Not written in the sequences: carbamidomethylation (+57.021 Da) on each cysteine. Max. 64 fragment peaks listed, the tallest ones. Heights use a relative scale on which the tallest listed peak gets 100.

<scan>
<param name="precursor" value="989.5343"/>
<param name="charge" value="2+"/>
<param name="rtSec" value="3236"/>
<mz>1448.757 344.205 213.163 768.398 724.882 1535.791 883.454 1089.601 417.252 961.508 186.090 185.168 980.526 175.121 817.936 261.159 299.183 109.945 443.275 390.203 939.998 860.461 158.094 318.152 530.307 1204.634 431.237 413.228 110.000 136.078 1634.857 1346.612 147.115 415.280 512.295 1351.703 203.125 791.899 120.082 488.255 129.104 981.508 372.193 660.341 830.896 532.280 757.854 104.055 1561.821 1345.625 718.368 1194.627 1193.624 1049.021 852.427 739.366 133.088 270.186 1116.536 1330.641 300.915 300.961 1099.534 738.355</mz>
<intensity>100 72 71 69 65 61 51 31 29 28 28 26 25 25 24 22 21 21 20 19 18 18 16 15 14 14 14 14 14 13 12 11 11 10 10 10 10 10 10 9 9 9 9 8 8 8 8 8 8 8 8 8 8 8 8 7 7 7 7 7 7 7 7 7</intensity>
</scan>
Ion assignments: immonium M (104.055), immonium F (120.082), y1-NH3+ (158.094), y1+ (175.121), a2+ (185.168), b2+ (213.163), int. MVS (318.152), b3+ (344.205), a4+ (415.280), y3+ (417.252), int. LMVS (431.237), b4+ (443.275), int. PFDK (488.255), b5-H2O+ (512.295), b5+ (530.307), y4+ (532.280), y5+ (660.341), y12++ (724.882), y13++ (768.398), y14++ (817.936), y7+ (860.461), y15++ (883.454), y16++ (939.998), y8+ (961.508), precursor-H2O++ (980.526), y9+ (1089.601), y10+ (1204.634), y11+ (1351.703), y12+ (1448.757), y13+ (1535.791), b14+ (1561.821), y14+ (1634.857)
Hits:
1) VLMVSPFDKTSLQDIER (firm, 99%)
Molecular formula: C87H144N22O28S
Bonds covered: 14 of 16
Organism: Carnobacterium maltaromaticum
Observed mass: 1977.054 Da

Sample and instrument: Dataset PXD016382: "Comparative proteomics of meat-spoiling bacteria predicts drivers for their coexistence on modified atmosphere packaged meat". The sample: material: bacterial cells; medium: meat simulation medium; time: exponential growth phase. Digestion protease: trypsin. Fragment spectra were generated by HCD and measured on Q Exactive HF-X.